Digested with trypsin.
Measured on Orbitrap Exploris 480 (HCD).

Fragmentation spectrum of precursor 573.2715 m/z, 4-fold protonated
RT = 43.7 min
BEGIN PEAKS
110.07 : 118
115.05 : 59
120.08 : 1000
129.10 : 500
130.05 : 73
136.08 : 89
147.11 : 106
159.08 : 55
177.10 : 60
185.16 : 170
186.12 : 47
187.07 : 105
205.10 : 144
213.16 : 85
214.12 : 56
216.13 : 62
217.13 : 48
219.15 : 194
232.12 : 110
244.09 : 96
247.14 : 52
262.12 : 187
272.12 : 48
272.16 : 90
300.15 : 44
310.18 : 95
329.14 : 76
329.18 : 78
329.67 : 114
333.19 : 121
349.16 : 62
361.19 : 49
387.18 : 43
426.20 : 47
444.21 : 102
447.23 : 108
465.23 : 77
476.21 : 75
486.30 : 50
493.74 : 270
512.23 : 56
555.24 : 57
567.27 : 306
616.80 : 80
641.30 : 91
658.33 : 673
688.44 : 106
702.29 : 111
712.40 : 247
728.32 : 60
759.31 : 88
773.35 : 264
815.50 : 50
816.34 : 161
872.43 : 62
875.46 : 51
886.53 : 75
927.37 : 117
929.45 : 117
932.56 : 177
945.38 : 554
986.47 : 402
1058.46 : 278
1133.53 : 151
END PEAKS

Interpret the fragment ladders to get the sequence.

For the precursor at m/z 573.2715 in charge state 4+, the neutral mass is 2289.057 Da.

We read the y series from the C-terminus, starting from water plus a proton (19.018):
y1 147.11: +128.09 = K
y2 310.18: +163.07 = Y
y3 447.23: +137.05 = H
y5 658.33: +211.10 = a gap that fits N + P (order open)
y6 773.35: +115.02 = D
y7 872.43: +99.08 = V
y8 929.45: +57.02 = G
y9 986.47: +57.02 = G
y10 1133.53: +147.06 = F
The whole peptide (MH+) lies 1156.53 above the last y ion, matching an unread stretch

We read the b series from the N-terminus, starting from a proton (1.007):
b 329.18: +328.17 = an unread stretch
b 444.21: +115.03 = D
b 702.29: +258.08 = possibly E + E
b 759.31: +57.02 = G
b 816.34: +57.03 = G
b 945.38: +129.04 = E
b 1058.46: +113.08 = L/I

The complement of y 1133.53 lies 99.08 from b 1058.46: V

That gives [328.17]D[258.08]GGELVFGGVD[211.10]HYK; these steps do not settle the rest. Leu and Ile weigh the same, so both are written L.

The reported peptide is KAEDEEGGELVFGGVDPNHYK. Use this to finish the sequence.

328.17 = KAE (calculated 328.175)
258.08 = EE (calculated 258.085)
211.10 = PN (calculated 211.096)
Total: 2289.055 Da calculated, 2289.057 Da from the precursor.

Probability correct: 99%
Assigned peaks: 147.11 is y1, 310.18 is y2, 447.23 is y3, 658.33 is y5, 329.67 is y5^2+, 773.35 is y6, 387.18 is y6^2+, 872.43 is y7, 929.45 is y8, 465.23 is y8^2+, 986.47 is y9, 493.74 is y9^2+, 1133.53 is y10, 567.27 is y10^2+, 616.80 is y11^2+, 329.18 is b3, 444.21 is b4, 702.29 is b6, 759.31 is b7, 816.34 is b8, 945.38 is b9, 1058.46 is b10, 129.10 is y1-H2O, 641.30 is y5-NH3, 426.20 is b4-H2O, 555.24 is b5-H2O, 927.37 is b9-H2O, 115.05 is int GG, 159.08 is int EG-CO, 177.10 is int FG-CO, 185.16 is int LV-CO, 187.07 is int EG, 205.10 is int FG, 213.16 is int LV, 214.12 is int GGV, 219.15 is int VF-CO, 244.09 is int EGG, 247.14 is int VF, 262.12 is int FGG, 272.12 is int GVD, 300.15 is int GEL, 329.14 is int GGVD, 349.16 is int PNH, 361.19 is int VFGG, 512.23 is int PNHY, 110.07 is imm H, 120.08 is imm F, 136.08 is imm Y